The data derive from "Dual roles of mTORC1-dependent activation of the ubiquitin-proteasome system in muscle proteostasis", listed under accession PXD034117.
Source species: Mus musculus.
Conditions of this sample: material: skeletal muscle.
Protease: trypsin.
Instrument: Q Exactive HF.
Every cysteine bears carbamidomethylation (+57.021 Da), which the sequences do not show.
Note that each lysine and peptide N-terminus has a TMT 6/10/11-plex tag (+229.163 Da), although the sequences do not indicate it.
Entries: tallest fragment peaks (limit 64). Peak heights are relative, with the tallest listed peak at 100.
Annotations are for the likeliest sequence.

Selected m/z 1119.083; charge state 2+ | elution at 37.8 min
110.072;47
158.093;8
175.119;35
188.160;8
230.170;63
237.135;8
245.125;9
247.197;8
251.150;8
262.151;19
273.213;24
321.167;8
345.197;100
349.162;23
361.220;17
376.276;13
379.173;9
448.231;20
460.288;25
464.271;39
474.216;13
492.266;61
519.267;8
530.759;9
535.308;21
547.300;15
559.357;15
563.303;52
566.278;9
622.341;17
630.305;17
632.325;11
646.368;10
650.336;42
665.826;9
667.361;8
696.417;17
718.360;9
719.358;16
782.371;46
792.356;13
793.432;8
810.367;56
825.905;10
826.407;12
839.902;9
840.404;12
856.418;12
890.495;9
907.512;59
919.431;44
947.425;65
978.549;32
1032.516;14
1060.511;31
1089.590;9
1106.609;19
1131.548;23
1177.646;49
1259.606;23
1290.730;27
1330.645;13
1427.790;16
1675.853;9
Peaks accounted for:
| m/z | ion |
|---|---|
| 175.12 | y1+ +R |
| 262.15 | y2+ +S |
| 361.22 | y3+ +V |
| 460.29 | y4+ +V |
| 559.36 | y5+ +V |
| 696.42 | y6+ +H |
| 907.51 | y8+ +PN |
| 978.55 | y9+ +A |
| 1106.61 | y10+ +Q |
| 1177.65 | y11+ +A |
| 1290.73 | y12+ +L |
| 1427.79 | y13+ +H |
| 345.20 | b1+ +D |
| 492.27 | b2+ +F |
| 563.30 | b3+ +A |
| 650.34 | b4+ +S |
| 810.37 | b5+ +C |
| 947.43 | b6+ +H |
| 1060.51 | b7+ +L |
| 1131.55 | b8+ +A |
| 1259.61 | b9+ +Q |
| 630.31 | b9++ |
| 1330.65 | b10+ +A |
| 665.83 | b10++ |
| 839.90 | b13++ +PNH |
| 158.09 | y1-NH3+ |
| 245.13 | y2-NH3+ |
| 793.43 | y7-NH3+ |
| 1089.59 | y10-NH3+ |
| 632.33 | b4-H2O+ |
| 792.36 | b5-H2O+ |
| 464.27 | a2+ |
| 535.31 | a3+ |
| 622.34 | a4+ |
| 782.37 | a5+ |
| 919.43 | a6+ |
| 1032.52 | a7+ |
| 237.14 | int(HV) |
| 251.15 | int(HL) |
| 349.16 | int(PNH) |
| 448.23 | int(PNHV) |
| 547.30 | int(PNHVV) |
| 646.37 | int(PNHVVV) |
| 110.07 | immonium H |
| 230.17 | tag ion |
| 840.40 | b13++ 13C |
Proposed peptides:
- DFASCHLAQAPNHVVVSR [99%]
PTMs: only the fixed ones
Calculated mass: 2236.1374 Da
Explained intensity: 87%
Bond coverage: 16 of 17
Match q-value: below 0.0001